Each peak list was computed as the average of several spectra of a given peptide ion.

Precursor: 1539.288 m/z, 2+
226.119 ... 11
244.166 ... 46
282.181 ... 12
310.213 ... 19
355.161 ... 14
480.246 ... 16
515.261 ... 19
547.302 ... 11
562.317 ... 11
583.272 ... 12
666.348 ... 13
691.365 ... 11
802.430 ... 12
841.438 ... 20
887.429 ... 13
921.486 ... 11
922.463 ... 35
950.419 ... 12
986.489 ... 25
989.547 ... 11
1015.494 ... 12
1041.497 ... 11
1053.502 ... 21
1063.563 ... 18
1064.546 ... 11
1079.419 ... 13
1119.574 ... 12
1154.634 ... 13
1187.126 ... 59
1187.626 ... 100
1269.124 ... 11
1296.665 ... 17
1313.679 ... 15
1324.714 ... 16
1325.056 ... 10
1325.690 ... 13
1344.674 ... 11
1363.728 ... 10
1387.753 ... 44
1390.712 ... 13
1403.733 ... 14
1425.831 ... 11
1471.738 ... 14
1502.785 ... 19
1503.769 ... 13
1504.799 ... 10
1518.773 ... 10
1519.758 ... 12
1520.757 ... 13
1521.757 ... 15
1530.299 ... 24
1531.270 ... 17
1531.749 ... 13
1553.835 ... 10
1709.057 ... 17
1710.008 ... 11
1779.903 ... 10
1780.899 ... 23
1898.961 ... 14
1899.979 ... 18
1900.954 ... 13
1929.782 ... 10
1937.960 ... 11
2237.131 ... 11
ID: VSLELGGNAPFIVFDDADLDKAVEGALSSK
Posterior probability: 0.90
Modified residues: none; Calculated monoisotopic mass: 3076.5605 Da; Explained intensity: 19%; Cleavages seen: 7 of 29; Residues whose order the peaks leave open: V1-A9, P10-V13, F14-D15, A17-D20, K21-V23, G25-K30
Matched peaks: 282.181 [b3-H2O], 562.317 [y6], 691.365 [y7], 841.438 [b9], 921.486 [b10-NH3], 989.547 [y10], 1313.679 [b26-H2O 2+], 1403.733 [y14], 1518.773 [y15], 1519.758 [y15 isotope], 1520.757 [y15 2nd isotope], 1521.757 [y15 3rd isotope], 1530.299 [parent-H2O 2+], 1780.899 [y17], 2237.131 [y21]

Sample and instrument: Species: Escherichia coli. Tandem mass spectra were obtained by HCD.